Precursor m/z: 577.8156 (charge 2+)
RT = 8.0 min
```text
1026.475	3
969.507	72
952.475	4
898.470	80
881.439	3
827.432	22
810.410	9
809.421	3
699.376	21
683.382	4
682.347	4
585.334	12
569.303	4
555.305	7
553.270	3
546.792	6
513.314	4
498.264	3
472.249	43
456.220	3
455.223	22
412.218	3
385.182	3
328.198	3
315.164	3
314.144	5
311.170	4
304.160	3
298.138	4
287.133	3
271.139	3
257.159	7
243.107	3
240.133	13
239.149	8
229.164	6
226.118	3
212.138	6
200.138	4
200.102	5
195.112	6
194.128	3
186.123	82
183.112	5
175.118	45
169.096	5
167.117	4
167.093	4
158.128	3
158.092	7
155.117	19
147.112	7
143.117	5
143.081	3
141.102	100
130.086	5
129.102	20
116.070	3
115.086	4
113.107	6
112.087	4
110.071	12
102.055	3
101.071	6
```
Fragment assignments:
175.118: y(1) +R
304.160: y(2) +E
472.249: y(4) +PA
585.334: y(5) +I
699.376: y(6) +N
827.432: y(7) +Q
898.470: y(8) +A
969.507: y(9) +A
186.123: b(1) +(cam)-K
257.159: b(2) +A
328.198: b(3) +A
683.382: b(6) +QNI
158.092: y(1)-NH3
287.133: y(2)-NH3
455.223: y(4)-NH3
682.347: y(6)-NH3
809.421: y(7)-H2O
810.410: y(7)-NH3
881.439: y(8)-NH3
952.475: y(9)-NH3
239.149: b(2)-H2O
240.133: b(2)-NH3
311.170: b(3)-NH3
553.270: b(5)-NH3
158.128: a(1)
229.164: a(2)
569.303: precursor-NH3 2+
115.086: int(AA-CO)
141.102: int(PA-CO)
143.081: int(AA)
169.096: int(PA)
200.102: int(AQ)
243.107: int(QN)
271.139: int(AAQ)
298.138: int(PAE)
314.144: int(AQN)
385.182: int(AAQN)
101.071: imm(Q)
102.055: imm(E)
112.087: imm(R-NH3)
Shortlist: {"(cam)-KAAQNIPAER": 0.90}
Formula: C48H83N17O16
Monoisotopic mass: 1153.6204 Da
Explained intensity: 82%
Bond coverage: 8 of 9
Observed mass: 1153.617 Da
Stretches of unproven order: P7-A8

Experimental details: The protease here was trypsin. Peptides were fragmented with HCD and the spectra were recorded on Q Exactive HF.